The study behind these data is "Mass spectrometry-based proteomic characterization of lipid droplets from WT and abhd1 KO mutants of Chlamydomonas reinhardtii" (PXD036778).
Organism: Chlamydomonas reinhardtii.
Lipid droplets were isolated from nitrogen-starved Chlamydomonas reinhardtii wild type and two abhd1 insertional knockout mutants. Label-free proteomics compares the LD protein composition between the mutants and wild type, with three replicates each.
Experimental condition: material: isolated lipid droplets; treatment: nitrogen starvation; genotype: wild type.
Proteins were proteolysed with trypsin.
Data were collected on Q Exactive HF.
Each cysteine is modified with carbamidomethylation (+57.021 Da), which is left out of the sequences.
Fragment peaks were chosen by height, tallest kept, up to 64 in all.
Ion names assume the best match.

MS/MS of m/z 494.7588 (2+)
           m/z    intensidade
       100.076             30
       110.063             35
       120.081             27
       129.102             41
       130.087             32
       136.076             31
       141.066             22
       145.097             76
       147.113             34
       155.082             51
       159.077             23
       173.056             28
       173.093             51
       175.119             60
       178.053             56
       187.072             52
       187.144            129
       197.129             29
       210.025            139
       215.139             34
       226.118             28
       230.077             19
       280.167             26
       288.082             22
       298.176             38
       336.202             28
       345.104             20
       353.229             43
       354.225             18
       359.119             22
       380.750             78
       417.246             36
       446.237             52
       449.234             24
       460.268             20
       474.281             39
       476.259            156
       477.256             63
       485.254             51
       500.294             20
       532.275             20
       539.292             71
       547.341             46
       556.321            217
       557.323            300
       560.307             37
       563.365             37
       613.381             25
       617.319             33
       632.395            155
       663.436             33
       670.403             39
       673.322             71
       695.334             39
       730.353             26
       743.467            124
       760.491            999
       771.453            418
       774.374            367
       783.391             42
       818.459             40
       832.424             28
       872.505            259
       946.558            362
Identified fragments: 120.081 imm(F) | 136.076 imm(Y) | 175.119 y1 | 187.144 a2 | 197.129 b2-H2O | 215.139 b2 | 298.176 b3-H2O | 485.254 y3 | 673.322 y5 | 774.374 y6
Call: TLTSTFYR [high]
Calculated monoisotopic mass: 987.5025 Da
Precursor error: +0.5 ppm
Bond coverage: 4 of 7
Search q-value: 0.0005
Protein match: Uncharacterized protein (CHLRE_06g278139v5, A8J947)
Species: Chlamydomonas reinhardtii
Observed mass: 987.503 Da